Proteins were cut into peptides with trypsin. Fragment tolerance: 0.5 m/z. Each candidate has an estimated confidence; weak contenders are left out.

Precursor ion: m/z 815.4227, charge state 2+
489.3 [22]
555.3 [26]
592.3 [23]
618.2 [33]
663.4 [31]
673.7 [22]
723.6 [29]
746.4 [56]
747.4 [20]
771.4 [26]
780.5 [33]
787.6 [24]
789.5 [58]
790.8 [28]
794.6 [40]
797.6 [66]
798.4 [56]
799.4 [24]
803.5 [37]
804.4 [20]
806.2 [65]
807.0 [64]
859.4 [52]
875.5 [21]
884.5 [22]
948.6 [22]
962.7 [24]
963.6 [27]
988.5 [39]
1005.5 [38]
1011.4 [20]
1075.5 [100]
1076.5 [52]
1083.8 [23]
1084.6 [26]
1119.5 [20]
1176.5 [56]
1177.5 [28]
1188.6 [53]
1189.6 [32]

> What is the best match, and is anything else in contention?
VNDILSEIQENEVK
Match probability: 0.99

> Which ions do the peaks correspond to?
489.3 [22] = y4
555.3 [26] = b5
592.3 [23] = unknown
618.2 [33] = y5
663.4 [31] = unknown
673.7 [22] = unknown
723.6 [29] = unknown
746.4 [56] = y6
747.4 [20] = y6 13C
771.4 [26] = b7
780.5 [33] = unknown
787.6 [24] = unknown
789.5 [58] = unknown
790.8 [28] = unknown
794.6 [40] = unknown
797.6 [66] = unknown
798.4 [56] = unknown
799.4 [24] = unknown
803.5 [37] = unknown
804.4 [20] = unknown
806.2 [65] = precursor-H2O 2+
807.0 [64] = unknown
859.4 [52] = y7
875.5 [21] = unknown
884.5 [22] = b8
948.6 [22] = unknown
962.7 [24] = unknown
963.6 [27] = unknown
988.5 [39] = y8
1005.5 [38] = unknown
1011.4 [20] = unknown
1075.5 [100] = y9
1076.5 [52] = y9 13C
1083.8 [23] = unknown
1084.6 [26] = unknown
1119.5 [20] = unknown
1176.5 [56] = unknown
1177.5 [28] = unknown
1188.6 [53] = y10
1189.6 [32] = y10 13C

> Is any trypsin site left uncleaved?
There are none.

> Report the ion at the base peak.
m/z 1075.5 is assigned as y9, that is, the last 9 residues (SEIQENEVK), charge 1+.

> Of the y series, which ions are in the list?
y4, y5, y6, y7, y8, y9 and y10.

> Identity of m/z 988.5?
For m/z 988.5, the assignment is y8: the last 8 residues (EIQENEVK), charge 1+.